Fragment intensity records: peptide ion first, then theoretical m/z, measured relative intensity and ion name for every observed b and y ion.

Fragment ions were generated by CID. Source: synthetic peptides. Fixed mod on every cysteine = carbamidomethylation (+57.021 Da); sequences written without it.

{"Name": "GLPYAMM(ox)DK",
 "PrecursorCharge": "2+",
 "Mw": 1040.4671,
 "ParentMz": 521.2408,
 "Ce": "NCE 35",
 "ms2": {"147.113": [1, "y1"], "171.113": [1, "b2"], "262.140": [1, "y2"], "268.166": [1, "b3"], "387.662": [1, "y6++"], "409.175": [1, "y3"], "431.229": [1, "b4"], "436.188": [100, "y7++"], "492.730": [1, "y8++"], "502.266": [1, "b5"], "540.216": [1, "y4"], "611.253": [1, "y5"], "633.307": [1, "b6"], "774.316": [1, "y6"], "780.342": [1, "b7"], "871.369": [6, "y7"], "895.369": [1, "b8"]}}

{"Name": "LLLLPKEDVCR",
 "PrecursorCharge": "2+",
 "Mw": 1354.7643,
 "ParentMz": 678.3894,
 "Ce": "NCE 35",
 "ms2": {"227.175": [12, "b2"], "335.150": [1, "y2"], "339.647": [1, "y5++"], "340.259": [23, "b3"], "403.695": [1, "y6++"], "404.271": [1, "b7++"], "434.218": [14, "y3"], "452.221": [15, "y7++"], "453.344": [3, "b4"], "508.763": [11, "y8++"], "511.318": [1, "b9++"], "549.245": [4, "y4"], "550.396": [3, "b5"], "565.305": [19, "y9++"], "591.334": [1, "b10++"], "621.847": [5, "y10++"], "806.383": [2, "y6"], "807.534": [2, "b7"], "903.435": [100, "y7"], "922.561": [10, "b8"], "1016.519": [9, "y8"], "1021.629": [1, "b9"], "1129.603": [4, "y9"], "1181.660": [1, "b10"], "1242.688": [1, "y10"]}}

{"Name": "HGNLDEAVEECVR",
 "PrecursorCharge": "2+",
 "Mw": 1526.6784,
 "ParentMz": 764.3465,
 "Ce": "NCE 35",
 "ms2": {"274.187": [3, "y2"], "309.131": [14, "b3"], "369.164": [1, "b7++"], "396.189": [1, "y6++"], "422.215": [19, "b4"], "434.218": [21, "y3"], "483.220": [1, "b9++"], "496.229": [1, "y8++"], "537.242": [53, "b5"], "547.741": [2, "b10++"], "563.261": [44, "y4"], "610.285": [1, "y10++"], "627.756": [1, "b11++"], "666.284": [25, "b6"], "667.306": [6, "y11++"], "677.291": [1, "b12++"], "692.303": [68, "y5"], "695.817": [3, "y12++"], "737.321": [27, "b7"], "791.372": [49, "y6"], "836.390": [32, "b8"], "862.409": [67, "y7"], "965.432": [26, "b9"], "991.451": [100, "y8"], "1094.475": [17, "b10"], "1106.478": [84, "y9"], "1219.562": [50, "y10"], "1254.505": [5, "b11"], "1333.605": [70, "y11"], "1353.574": [8, "b12"], "1390.627": [62, "y12"]}}

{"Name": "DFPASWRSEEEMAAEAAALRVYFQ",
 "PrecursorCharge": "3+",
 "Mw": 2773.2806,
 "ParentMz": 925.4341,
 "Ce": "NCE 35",
 "ms2": {"263.103": [1, "b2"], "294.145": [5, "y2"], "360.155": [1, "b3"], "413.235": [1, "y6++"], "431.193": [1, "b4"], "457.208": [3, "y3"], "474.222": [1, "b8++"], "484.272": [2, "y8++"], "518.225": [1, "b5"], "556.277": [3, "y4"], "584.311": [1, "y10++"], "603.265": [1, "b10++"], "619.830": [1, "y11++"], "655.349": [5, "y12++"], "704.304": [2, "b6"], "712.378": [7, "y5"], "720.869": [2, "y13++"], "733.306": [2, "b12++"], "768.825": [4, "b13++"], "785.390": [2, "y14++"], "804.343": [4, "b14++"], "825.462": [8, "y6"], "849.911": [1, "y15++"], "860.405": [5, "b7"], "868.865": [9, "b15++"], "896.499": [7, "y7"], "904.383": [10, "b16++"], "914.433": [3, "y16++"], "939.902": [6, "b17++"], "947.437": [1, "b8"], "957.949": [3, "y17++"], "967.536": [3, "y8"], "975.420": [13, "b18++"], "1031.962": [14, "b19++"], "1038.573": [2, "y9"], "1076.480": [2, "b9"], "1110.013": [39, "b20++"], "1159.547": [66, "b21++"], "1167.616": [7, "y10"], "1172.555": [1, "y20++"], "1205.522": [1, "b10"], "1208.073": [1, "y21++"], "1238.653": [1, "y11"], "1241.079": [100, "b22++"], "1309.690": [1, "y12"], "1314.613": [28, "b23++"], "1330.134": [4, "y23++"], "1334.565": [1, "b11"], "1440.730": [1, "y13"], "1465.605": [1, "b12"], "1536.642": [1, "b13"], "1569.773": [1, "y14"], "1607.679": [1, "b14"], "1736.722": [1, "b15"]}}

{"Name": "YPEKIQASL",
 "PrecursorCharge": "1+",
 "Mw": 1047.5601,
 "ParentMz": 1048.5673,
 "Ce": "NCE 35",
 "ms2": {"390.166": [4, "b3"], "418.230": [1, "y4"], "518.261": [15, "b4"], "531.314": [1, "y5"], "631.345": [29, "b5"], "659.409": [10, "y6"], "759.404": [45, "b6"], "788.451": [9, "y7"], "830.441": [100, "b7"], "885.504": [5, "y8"], "917.473": [74, "b8"]}}

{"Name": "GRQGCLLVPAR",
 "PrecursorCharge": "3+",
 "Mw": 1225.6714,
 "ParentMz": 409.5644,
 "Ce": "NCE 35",
 "ms2": {"172.108": [3, "y3++"], "175.119": [1, "y1"], "200.109": [1, "b4++"], "214.130": [2, "b2"], "221.642": [3, "y4++"], "246.156": [1, "y2"], "278.184": [5, "y5++"], "280.124": [2, "b5++"], "334.726": [2, "y6++"], "336.666": [14, "b6++"], "342.188": [1, "b3"], "343.209": [49, "y3"], "393.208": [46, "b7++"], "399.210": [1, "b4"], "442.742": [100, "b8++"], "443.252": [43, "y8++"], "491.269": [1, "b9++"], "507.282": [1, "y9++"], "526.787": [2, "b10++"], "555.361": [14, "y5"], "559.241": [2, "b5"], "585.332": [1, "y10++"], "668.445": [2, "y6"], "672.325": [5, "b6"], "785.409": [3, "b7"], "884.477": [1, "b8"], "885.497": [1, "y8"]}}

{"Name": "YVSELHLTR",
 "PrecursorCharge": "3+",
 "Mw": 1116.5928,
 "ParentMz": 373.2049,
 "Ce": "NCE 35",
 "ms2": {"175.119": [1, "y1"], "195.129": [1, "y3++"], "263.139": [27, "b2"], "276.167": [1, "y2"], "320.200": [9, "y5++"], "350.171": [1, "b3"], "365.182": [2, "b6++"], "384.722": [1, "y6++"], "389.251": [2, "y3"], "421.724": [1, "b7++"], "428.238": [100, "y7++"], "477.772": [15, "y8++"], "479.214": [3, "b4"], "526.310": [1, "y4"], "592.298": [1, "b5"], "639.394": [1, "y5"], "729.357": [1, "b6"], "768.436": [1, "y6"], "855.468": [1, "y7"]}}

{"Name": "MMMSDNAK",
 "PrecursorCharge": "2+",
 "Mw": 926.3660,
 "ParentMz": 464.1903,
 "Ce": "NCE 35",
 "ms2": {"147.113": [1, "y1"], "218.150": [1, "y2"], "224.114": [1, "y4++"], "263.088": [31, "b2"], "332.193": [2, "y3"], "333.150": [2, "y6++"], "394.129": [6, "b3"], "398.670": [2, "y7++"], "447.220": [5, "y4"], "481.161": [1, "b4"], "534.252": [19, "y5"], "596.188": [1, "b5"], "665.292": [100, "y6"], "710.231": [1, "b6"], "781.268": [1, "b7"], "796.333": [19, "y7"]}}

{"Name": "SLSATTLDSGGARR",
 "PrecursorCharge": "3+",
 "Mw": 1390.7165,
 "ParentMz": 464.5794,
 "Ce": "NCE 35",
 "ms2": {"166.114": [1, "y2++"], "175.119": [1, "y1"], "201.123": [18, "b2"], "230.143": [1, "y4++"], "288.155": [2, "b3"], "302.170": [2, "y6++"], "331.220": [1, "y2"], "359.193": [1, "b4"], "359.683": [1, "y7++"], "402.257": [1, "y3"], "416.225": [1, "y8++"], "460.240": [1, "b5"], "466.749": [1, "y9++"], "516.300": [1, "y5"], "517.273": [10, "y10++"], "552.791": [10, "y11++"], "561.288": [1, "b6"], "596.307": [100, "y12++"], "603.332": [1, "y6"], "609.310": [1, "b13++"], "652.849": [1, "y13++"], "674.372": [1, "b7"], "718.359": [1, "y7"], "789.399": [1, "b8"], "831.443": [1, "y8"], "990.474": [1, "b11"]}}

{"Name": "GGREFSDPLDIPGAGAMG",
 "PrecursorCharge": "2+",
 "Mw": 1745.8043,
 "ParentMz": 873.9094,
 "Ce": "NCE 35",
 "ms2": {"271.151": [1, "b3"], "335.138": [1, "y4"], "400.194": [1, "b4"], "406.175": [1, "y5"], "463.197": [1, "y6"], "480.233": [1, "b9++"], "537.746": [1, "b10++"], "547.262": [2, "b5"], "560.250": [89, "y7"], "594.288": [1, "b11++"], "634.294": [3, "b6"], "642.815": [1, "b12++"], "671.325": [1, "b13++"], "673.334": [19, "y8"], "706.844": [5, "b14++"], "735.355": [5, "b15++"], "749.321": [25, "b7"], "770.873": [34, "b16++"], "788.361": [3, "y9"], "816.888": [1, "y16++"], "836.393": [38, "b17++"], "846.374": [5, "b8"], "901.445": [1, "y10"], "959.458": [6, "b9"], "998.498": [17, "y11"], "1074.485": [23, "b10"], "1113.525": [2, "y12"], "1187.569": [100, "b11"], "1200.557": [1, "y13"], "1284.622": [1, "b12"], "1341.643": [1, "b13"], "1347.625": [1, "y14"], "1412.680": [4, "b14"], "1469.702": [1, "b15"], "1476.667": [1, "y15"], "1540.739": [1, "b16"]}}